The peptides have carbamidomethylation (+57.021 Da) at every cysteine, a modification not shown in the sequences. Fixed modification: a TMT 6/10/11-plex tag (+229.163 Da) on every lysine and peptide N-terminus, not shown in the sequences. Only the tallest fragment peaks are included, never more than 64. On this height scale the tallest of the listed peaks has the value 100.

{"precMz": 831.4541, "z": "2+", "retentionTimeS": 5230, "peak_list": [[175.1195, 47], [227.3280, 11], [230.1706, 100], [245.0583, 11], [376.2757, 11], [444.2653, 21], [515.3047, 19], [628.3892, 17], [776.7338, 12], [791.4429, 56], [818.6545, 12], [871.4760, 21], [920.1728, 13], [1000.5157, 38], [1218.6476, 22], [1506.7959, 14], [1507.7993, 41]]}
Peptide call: VDALQDEINFLR
Assignment confidence: 0.99
Alternative assignments: none close
PTMs: only the fixed ones
Calculated mass: 1660.8987 Da
Mass error: -3.1 ppm
Cleavages seen: 6 of 11
From protein: Keratin 4 (krt4, F1QK60)
Residues: 237-248
Species: Danio rerio
Neutral mass: 1660.894 Da
Order not fixed by the main ion series: V1-D2, Q5-D6, I8-L11
Peak identities: 175.12 y1, 230.17 cleaved tag, 444.27 b2, 515.30 b3, 628.39 b4, 791.44 y6, 871.48 b6, 1000.52 b7, 1218.65 y10

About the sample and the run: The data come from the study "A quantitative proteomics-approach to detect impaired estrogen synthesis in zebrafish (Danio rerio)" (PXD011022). Sample origin: Danio rerio. Sample conditions: material: testis; time: 21 days exposure. Digested with trypsin. Spectrometer: Q Exactive.